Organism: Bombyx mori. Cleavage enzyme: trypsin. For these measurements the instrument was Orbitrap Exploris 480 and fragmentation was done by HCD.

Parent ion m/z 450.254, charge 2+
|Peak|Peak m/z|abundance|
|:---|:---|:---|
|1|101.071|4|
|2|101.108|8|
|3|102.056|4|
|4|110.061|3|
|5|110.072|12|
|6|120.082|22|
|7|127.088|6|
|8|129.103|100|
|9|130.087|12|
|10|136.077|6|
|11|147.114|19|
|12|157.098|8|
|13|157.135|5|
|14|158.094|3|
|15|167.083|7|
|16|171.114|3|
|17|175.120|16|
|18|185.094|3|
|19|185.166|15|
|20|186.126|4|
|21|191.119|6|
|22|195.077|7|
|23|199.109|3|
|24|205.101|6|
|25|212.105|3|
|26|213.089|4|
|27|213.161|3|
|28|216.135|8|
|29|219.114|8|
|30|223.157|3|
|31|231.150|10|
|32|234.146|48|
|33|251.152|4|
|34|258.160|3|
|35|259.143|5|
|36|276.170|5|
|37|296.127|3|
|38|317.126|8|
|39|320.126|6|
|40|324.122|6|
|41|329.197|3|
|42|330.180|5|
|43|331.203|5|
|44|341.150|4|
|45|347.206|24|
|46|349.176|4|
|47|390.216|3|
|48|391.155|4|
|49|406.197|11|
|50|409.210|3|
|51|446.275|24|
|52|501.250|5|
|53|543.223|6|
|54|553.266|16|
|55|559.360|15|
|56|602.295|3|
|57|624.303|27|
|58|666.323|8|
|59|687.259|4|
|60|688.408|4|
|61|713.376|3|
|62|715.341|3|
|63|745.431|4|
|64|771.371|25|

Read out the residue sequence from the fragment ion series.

A precursor at m/z 450.254 with charge 2+ means a neutral mass of 898.493 Da.

Start at 19.018 (water plus a proton) and follow the y series from the C-terminus:
y1 175.120: +156.102 = R
y2 276.170: +101.050 = T
y3 347.206: +71.036 = A
y4 446.275: +99.069 = V
y5 559.360: +113.085 = L/I
y6 688.408: +129.048 = E
y7 745.431: +57.023 = G
Last y ion to MH+: 154.07 = a gap, perhaps G + P

The b series is read from the N-terminus and starts from a proton (1.007):
b2 212.105: +211.098 = a gap, perhaps N + P
b3 341.150: +129.045 = E

Partial sequence: {154.07}GELVATR. Leu and Ile weigh the same, so both are written L.

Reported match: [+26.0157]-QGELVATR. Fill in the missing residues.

[+26.0157]-Q weighs 154.074, for the gap of 154.07.
The peptide's calculated mass is 898.487 Da.

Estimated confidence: very likely, 90%
Identified fragments:
101.071,imm. Q
102.056,imm. E
127.088,a1
158.094,y1-17
175.120,y1
195.077,b2-17
212.105,b2
258.160,y2-18
259.143,y2-17
276.170,y2
324.122,b3-17
329.197,y3-18
330.180,y3-17
341.150,b3
347.206,y3
446.275,y4
559.360,y5
688.408,y6
745.431,y7